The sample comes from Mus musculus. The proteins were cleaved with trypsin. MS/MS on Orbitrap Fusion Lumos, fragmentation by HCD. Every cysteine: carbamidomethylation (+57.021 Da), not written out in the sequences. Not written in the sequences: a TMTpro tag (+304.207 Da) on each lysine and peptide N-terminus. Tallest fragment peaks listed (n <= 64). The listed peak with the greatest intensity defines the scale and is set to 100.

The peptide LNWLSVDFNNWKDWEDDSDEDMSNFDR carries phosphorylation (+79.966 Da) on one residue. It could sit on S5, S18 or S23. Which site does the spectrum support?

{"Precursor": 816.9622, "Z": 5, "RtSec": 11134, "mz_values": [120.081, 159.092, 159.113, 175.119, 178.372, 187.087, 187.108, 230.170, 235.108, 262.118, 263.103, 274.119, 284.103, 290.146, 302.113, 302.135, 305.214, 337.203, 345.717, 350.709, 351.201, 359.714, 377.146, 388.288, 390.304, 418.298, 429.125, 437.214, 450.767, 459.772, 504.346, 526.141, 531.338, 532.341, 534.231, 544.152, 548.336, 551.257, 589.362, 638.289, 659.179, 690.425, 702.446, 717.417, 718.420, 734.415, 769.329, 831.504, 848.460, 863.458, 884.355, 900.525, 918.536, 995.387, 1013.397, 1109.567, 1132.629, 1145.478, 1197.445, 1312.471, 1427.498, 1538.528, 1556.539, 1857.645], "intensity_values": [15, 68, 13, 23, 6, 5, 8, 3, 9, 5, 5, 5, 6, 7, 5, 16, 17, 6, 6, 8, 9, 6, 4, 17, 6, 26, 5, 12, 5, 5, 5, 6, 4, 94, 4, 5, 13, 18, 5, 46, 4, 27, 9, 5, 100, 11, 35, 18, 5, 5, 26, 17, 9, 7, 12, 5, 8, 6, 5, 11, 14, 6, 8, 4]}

The modification resides on S18; written in full, LNWLSVDFNNWKDWEDDS[+79.9663]DEDMSNFDR. y5 at 638.289, y6 at 769.329 and y7 at 884.355 will fit S18 but will not fit S23. Localization to S18 is in line with b5 at 918.536 and b7 at 1132.629; localization to S5 is not.

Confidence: secure, 99%
Peaks accounted for: 120.081 imm. F; 159.092 imm. W; 159.113 internal SV-CO; 175.119 y1; 187.108 internal SV; 235.108 internal DF-CO; 262.118 internal FN; 263.103 internal DF; 274.119 internal DW-CO; 290.146 y2; 302.113 internal DW; 302.135 internal SVD; 305.214 tag ion; 377.146 internal DFN; 390.304 a1; 418.298 b1; 437.214 y3; 504.346 a2; 532.341 b2; 534.231 y4-NH3; 548.336 internal KD; 551.257 y4; 638.289 y5; 690.425 a3; 718.420 b3; 734.415 internal WKD; 769.329 y6; 831.504 b4; 848.460 internal NWKD; 863.458 internal KDWE; 884.355 y7; 900.525 b5-H2O; 918.536 b5; 995.387 y8-H2O; 1013.397 y8; 1132.629 b7; 1145.478 y16-H3PO4 2+; 1197.445 y10-H3PO4; 1312.471 y11-H3PO4; 1427.498 y12-H3PO4; 1556.539 y13-H3PO4; 1857.645 y15-H3PO4